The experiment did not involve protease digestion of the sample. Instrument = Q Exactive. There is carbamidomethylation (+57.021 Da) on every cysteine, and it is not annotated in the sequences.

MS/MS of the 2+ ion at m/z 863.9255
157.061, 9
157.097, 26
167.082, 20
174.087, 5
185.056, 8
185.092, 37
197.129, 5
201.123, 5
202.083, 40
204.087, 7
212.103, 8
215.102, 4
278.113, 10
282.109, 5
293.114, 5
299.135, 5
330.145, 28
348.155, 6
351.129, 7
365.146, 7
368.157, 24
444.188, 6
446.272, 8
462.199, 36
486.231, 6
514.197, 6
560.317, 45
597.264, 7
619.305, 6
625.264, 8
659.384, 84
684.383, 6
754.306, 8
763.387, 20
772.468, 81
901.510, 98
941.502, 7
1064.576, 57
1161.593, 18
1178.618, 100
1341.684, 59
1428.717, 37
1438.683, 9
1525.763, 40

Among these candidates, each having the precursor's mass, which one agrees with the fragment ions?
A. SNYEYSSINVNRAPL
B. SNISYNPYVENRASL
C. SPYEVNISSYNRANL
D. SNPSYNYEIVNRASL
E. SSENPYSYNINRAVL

It is D, SNPSYNYEIVNRASL. How many b and y ions does each candidate match? 4 for A, 5 for B, 2 for C, 13 for D and 0 for E.

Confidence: 99%
Explained peaks:
* 157.097 = internal PS-CO
* 167.082 = internal PS-H2O
* 174.087 = a2
* 185.056 = b2-NH3
* 185.092 = internal PS
* 201.123 = y2-H2O
* 202.083 = b2
* 212.103 = internal NP
* 278.113 = internal YN
* 282.109 = b3-NH3
* 293.114 = internal YE
* 299.135 = b3
* 330.145 = internal PSY-H2O
* 348.155 = internal PSY
* 365.146 = internal SYN
* 368.157 = b4-H2O
* 446.272 = y4
* 462.199 = internal NPSY
* 560.317 = y5
* 625.264 = internal PSYNY
* 659.384 = y6
* 754.306 = internal PSYNYE
* 763.387 = y13 2+
* 772.468 = y7
* 901.510 = y8
* 1064.576 = y9
* 1161.593 = y10-NH3
* 1178.618 = y10
* 1341.684 = y11
* 1428.717 = y12
* 1525.763 = y13